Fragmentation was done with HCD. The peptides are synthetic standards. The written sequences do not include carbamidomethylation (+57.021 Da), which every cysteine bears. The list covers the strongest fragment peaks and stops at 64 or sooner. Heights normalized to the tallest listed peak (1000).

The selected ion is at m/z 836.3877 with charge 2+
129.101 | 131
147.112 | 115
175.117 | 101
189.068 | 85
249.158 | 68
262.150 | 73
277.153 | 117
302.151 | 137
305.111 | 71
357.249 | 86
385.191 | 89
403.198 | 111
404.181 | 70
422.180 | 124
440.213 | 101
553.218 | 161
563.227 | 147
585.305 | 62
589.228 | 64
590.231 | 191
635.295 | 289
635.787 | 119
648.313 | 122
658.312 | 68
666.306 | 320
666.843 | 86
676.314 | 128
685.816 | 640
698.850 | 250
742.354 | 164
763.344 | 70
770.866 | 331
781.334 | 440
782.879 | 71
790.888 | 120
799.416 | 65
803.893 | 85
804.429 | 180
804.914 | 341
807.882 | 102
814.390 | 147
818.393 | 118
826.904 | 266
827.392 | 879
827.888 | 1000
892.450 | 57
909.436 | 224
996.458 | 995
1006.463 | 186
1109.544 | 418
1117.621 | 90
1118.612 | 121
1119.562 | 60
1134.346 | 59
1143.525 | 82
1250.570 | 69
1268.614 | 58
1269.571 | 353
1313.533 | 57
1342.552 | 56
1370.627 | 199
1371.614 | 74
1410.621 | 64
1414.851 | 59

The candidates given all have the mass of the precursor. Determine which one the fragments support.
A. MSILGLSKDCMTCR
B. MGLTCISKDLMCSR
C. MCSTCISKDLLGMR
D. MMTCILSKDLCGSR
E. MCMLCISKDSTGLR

Option B. Number of matched b and y ions: 2 for A, 25 for B, 2 for C, 4 for D and 2 for E.

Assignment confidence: 0.99
Ion assignments: 175.117: y1, 189.068: b2, 262.150: y2, 302.151: b3, 385.191: b4-H2O, 403.198: b4, 422.180: y3, 553.218: y4, 563.227: b5, 635.295: y10 2+, 658.312: b6-H2O, 666.306: y5, 676.314: b6, 685.816: y11 2+, 742.354: y12 2+, 763.344: b7, 770.866: y13 2+, 781.334: y6, 827.392: precursor-H2O 2+, 827.888: precursor-NH3 2+, 909.436: y7, 996.458: y8, 1006.463: b9, 1109.544: y9, 1119.562: b10, 1250.570: b11, 1269.571: y10, 1370.627: y11, 1410.621: b12